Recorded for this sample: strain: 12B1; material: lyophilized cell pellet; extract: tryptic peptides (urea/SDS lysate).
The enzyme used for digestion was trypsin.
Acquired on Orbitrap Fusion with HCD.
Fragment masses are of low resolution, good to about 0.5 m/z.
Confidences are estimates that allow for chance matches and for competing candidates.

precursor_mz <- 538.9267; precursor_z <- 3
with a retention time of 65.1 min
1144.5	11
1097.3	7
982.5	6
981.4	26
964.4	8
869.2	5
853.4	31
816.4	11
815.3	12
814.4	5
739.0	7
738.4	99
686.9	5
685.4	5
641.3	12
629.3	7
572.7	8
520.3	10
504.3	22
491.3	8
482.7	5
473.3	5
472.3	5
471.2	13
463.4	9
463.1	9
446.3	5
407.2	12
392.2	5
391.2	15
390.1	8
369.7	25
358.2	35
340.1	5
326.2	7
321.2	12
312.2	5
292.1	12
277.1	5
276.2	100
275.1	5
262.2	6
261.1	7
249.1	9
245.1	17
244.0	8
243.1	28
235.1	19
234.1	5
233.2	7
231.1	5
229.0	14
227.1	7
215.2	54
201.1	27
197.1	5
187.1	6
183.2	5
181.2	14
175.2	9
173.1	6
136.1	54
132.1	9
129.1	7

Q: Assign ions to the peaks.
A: 175.2 -> y1 +R; 276.2 -> y2 +T; 391.2 -> y3 +D; 504.3 -> y4 +L; 641.3 -> y5 +H; 321.2 -> y5^2+; 738.4 -> y6 +P; 369.7 -> y6^2+; 853.4 -> y7 +D; 981.4 -> y8 +Q; 491.3 -> y8^2+; 1144.5 -> y9 +Y; 629.3 -> y10^2+ +L; 686.9 -> y11^2+ +D; 243.1 -> b2 +IE; 358.2 -> b3 +D; 471.2 -> b4 +L; 964.4 -> y8-NH3; 340.1 -> b3-H2O; 215.2 -> a2; 136.1 -> imm. Y; 392.2 -> y3 iso1; 472.3 -> b4 iso1; 982.5 -> y8 iso1

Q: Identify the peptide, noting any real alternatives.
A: IEDLYQDPHLDTR (99%)

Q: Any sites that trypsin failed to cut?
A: No missed sites.

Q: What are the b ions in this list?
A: b2, b3 and b4.